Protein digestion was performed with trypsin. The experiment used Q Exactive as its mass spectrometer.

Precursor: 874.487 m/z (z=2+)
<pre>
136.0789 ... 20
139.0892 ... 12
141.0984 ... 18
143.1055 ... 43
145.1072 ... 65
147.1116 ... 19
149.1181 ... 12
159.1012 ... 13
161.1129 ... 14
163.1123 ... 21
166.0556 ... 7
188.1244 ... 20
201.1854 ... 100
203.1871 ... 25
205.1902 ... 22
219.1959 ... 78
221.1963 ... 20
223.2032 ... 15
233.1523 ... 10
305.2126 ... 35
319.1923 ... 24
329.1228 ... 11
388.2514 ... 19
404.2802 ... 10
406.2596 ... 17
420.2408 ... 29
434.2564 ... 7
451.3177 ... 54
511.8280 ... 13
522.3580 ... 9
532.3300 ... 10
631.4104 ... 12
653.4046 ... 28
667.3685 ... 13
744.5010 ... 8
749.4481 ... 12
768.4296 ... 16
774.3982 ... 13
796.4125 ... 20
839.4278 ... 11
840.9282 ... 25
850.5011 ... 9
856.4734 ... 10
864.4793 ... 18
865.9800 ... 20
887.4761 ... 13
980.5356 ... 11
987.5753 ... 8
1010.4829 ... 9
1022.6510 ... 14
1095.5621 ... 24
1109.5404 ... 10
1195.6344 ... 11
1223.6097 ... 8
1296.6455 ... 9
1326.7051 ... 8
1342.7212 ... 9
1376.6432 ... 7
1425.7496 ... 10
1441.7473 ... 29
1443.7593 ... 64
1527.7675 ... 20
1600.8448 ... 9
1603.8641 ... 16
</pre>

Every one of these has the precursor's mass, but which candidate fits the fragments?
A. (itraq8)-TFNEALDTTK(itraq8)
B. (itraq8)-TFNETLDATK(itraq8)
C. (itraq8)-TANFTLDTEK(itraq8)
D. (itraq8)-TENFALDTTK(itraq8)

It is A, (itraq8)-TFNEALDTTK(itraq8).

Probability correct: 0.99
Marked peaks: y1 (451.3177), intact tag (305.2126), y3 (653.4046), b7 (1095.5621), b4 (796.4125), precursor-17(2+) (865.9800), b1 (406.2596), y4 (768.4296), b3 (667.3685), y8 (1195.6344), b6 (980.5356), y9 (1342.7212)